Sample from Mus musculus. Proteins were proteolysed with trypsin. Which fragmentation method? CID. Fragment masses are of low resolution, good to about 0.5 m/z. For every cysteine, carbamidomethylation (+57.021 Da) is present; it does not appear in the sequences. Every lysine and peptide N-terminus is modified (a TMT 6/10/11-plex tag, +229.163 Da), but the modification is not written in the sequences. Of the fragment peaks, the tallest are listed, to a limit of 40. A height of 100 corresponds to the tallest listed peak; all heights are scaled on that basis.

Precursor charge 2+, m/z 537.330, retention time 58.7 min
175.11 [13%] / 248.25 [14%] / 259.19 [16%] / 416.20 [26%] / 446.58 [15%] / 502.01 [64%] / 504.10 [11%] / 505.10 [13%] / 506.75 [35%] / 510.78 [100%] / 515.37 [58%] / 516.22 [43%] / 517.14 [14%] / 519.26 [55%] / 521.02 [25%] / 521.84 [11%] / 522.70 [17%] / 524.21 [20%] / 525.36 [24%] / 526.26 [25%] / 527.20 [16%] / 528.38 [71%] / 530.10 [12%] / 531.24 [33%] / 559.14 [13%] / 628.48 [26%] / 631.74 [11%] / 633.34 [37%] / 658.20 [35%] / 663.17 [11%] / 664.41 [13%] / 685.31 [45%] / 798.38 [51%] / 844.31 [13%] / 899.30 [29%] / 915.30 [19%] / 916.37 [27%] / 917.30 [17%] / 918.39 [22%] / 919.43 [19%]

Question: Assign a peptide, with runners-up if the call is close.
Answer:
1. GEVLGITR, confident, 99%

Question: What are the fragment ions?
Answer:
mz,ion
175.11,y1+
559.14,y5+
658.20,y6+
416.20,b2+
515.37,b3+
628.48,b4+
685.31,b5+
798.38,b6+
899.30,b7+
259.19,a1+
528.38,p-H2O++

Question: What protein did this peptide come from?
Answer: DNA-directed RNA polymerase subunit (Polr3a, B2RXC6), residues 1298 to 1305.

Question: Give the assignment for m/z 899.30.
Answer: That's b7+ at m/z 899.30, in other words the first 7 residues (GEVLGIT), charge 1+.